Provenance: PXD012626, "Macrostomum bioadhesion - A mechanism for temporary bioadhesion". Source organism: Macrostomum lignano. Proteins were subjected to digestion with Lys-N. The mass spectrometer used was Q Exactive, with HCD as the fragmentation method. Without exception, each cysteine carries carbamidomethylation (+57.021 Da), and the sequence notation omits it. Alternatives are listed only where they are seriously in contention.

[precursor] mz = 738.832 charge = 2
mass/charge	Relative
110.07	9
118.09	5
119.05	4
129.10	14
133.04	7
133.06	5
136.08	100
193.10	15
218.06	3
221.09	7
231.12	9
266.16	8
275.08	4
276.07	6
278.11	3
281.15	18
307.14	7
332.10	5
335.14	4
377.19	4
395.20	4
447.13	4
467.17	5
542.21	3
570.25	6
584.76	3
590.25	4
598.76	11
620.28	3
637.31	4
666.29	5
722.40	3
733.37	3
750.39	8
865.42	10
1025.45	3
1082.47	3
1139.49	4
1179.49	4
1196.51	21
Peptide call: KHEQNIDCGGGYV (very high)
PTMs: only the fixed ones | Calculated mass: 1475.6463 Da | Bonds covered: 10 of 12 | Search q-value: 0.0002 | Residues whose order the peaks leave open: K1-H2, Q4-N5
Fragment ions: imm H (110.07), y1 (118.09), imm C(cam) (133.04), imm Y (136.08), int(GY-CO) (193.10), int(CG) (218.06), int(GY) (221.09), b2 (266.16), int(CGG) (275.08), int(DC) (276.07), int(GGY) (278.11), y2 (281.15), int(CGGG) (332.10), int(GGGY) (335.14), b3-H2O (377.19), b3 (395.20), b10++ (570.25), b11-NH3++ (590.25), b11++ (598.76), b5-NH3 (620.28), b5 (637.31), a6 (722.40), b6-NH3 (733.37), b6 (750.39), b7 (865.42), b8 (1025.45), b9 (1082.47), b10 (1139.49), b11-NH3 (1179.49), b11 (1196.51)